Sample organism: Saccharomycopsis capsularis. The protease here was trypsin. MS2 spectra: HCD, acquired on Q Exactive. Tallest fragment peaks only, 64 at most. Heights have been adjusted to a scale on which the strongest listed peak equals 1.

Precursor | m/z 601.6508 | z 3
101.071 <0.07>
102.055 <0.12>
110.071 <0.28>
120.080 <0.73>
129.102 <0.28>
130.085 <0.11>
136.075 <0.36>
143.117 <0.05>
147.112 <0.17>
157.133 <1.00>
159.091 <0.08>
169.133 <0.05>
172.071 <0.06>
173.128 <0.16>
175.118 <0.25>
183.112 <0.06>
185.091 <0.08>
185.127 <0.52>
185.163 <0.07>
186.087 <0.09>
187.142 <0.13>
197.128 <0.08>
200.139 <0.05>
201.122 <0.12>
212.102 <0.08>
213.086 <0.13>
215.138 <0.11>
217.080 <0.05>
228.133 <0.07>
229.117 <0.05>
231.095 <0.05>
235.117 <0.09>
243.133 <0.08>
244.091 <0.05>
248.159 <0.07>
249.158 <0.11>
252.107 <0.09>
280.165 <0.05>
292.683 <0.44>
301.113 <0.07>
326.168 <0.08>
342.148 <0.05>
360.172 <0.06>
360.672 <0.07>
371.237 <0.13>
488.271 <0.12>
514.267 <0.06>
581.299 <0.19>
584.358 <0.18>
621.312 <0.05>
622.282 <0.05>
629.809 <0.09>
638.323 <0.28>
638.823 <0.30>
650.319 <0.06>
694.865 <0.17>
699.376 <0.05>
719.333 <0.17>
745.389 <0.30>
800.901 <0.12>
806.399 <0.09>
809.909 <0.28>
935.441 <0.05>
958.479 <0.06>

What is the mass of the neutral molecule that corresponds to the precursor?
1801.931 Da [(m/z − 1.00728) × 3].

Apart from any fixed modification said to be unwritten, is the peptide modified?
No, none.

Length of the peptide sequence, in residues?
Its length is 16 residues.

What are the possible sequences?
* ALETLNGEYLDGRPVR (confidence 0.99)

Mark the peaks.
102.055: imm(E) | 136.075: imm(Y) | 157.133: a(2)+ | 169.133: int PV-CO | 172.071: int NG | 175.118: y(1)+ | 185.127: b(2)+ | 187.142: int TL-CO | 197.128: int PV | 200.139: int LN-CO | 201.122: int LD-CO | 213.086: int ET-H2O | 215.138: int TL | 228.133: int LN | 229.117: int LD | 231.095: int ET | 243.133: int LE | 292.683: y(5)++ | 301.113: int NGE | 371.237: y(3)+ | 488.271: y(8)++ | 581.299: y(10)++ | 584.358: y(5)+ | 629.809: y(11)-NH3++ | 638.323: y(11)++ | 638.823: y(11)++ isotope | 694.865: y(12)++ | 745.389: y(13)++ | 800.901: y(14)-H2O++ | 806.399: b(15)-NH3++ | 809.909: y(14)++

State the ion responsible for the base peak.
Assignment for m/z 157.133: a(2)+, i.e. the first 2 residues (AL), charge 1+, minus CO.

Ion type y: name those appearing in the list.
y1, y3, y5, y8, y10, y11, y12, y13 and y14.